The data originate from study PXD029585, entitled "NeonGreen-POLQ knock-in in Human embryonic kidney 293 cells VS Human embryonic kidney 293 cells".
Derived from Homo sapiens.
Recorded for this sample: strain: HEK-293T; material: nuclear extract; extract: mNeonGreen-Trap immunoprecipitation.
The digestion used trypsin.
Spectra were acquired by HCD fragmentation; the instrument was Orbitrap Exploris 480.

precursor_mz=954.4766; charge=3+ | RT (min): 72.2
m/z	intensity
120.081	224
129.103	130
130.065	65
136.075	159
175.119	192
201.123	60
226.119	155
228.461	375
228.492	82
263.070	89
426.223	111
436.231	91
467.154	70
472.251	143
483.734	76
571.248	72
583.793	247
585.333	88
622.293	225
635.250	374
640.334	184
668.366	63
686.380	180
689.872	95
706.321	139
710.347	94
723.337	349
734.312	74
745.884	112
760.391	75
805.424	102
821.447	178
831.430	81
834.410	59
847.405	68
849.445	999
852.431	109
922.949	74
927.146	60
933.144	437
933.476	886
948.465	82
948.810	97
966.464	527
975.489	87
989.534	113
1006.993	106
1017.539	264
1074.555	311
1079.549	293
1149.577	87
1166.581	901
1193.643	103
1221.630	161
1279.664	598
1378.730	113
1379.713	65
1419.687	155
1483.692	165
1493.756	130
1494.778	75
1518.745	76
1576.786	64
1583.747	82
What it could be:
#1 VRTDITYPAGFM[Oxidation]DVISIDKTGENFR: very strong
Modified residues: oxidation on M12
Molecular formula: C126H197N33O41S
Explained intensity: 81%
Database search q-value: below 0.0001
Taxon: Homo sapiens
Neutral mass: 2860.408 Da
Order not shown by the fragments: V1-D4, P8-A9, G21-E22, N23-F24
Peak labels: 120.081 = b2-NH3(2+), 136.075 = imm(Y), 175.119 = y1, 201.123 = internal IS, 226.119 = internal PAG, 263.070 = internal M[Oxidation]D, 426.223 = y7(2+), 436.231 = y3, 472.251 = b4, 483.734 = y8(2+), 583.793 = y10(2+), 585.333 = b5, 622.293 = y5, 635.250 = internal PAGFM[Oxidation]D, 640.334 = y11(2+), 668.366 = b6-H2O, 686.380 = b6, 689.872 = y12(2+), 706.321 = y6-NH3, 723.337 = y6, 821.447 = a7, 831.430 = b7-H2O, 834.410 = y7-NH3, 849.445 = b7, 922.949 = y16(2+), 933.144 = prec-CH4SO(3+), 933.476 = prec-CH4SO(3+) 13C, 948.810 = prec-NH3(3+), 966.464 = y8, 1006.993 = y18(2+), 1017.539 = b9, 1074.555 = b10, 1079.549 = y9, 1166.581 = y10, 1221.630 = b11, 1279.664 = y11, 1378.730 = y12, 1419.687 = b13-CH4SO, 1483.692 = b13, 1493.756 = y13, 1576.786 = y14-CH4SO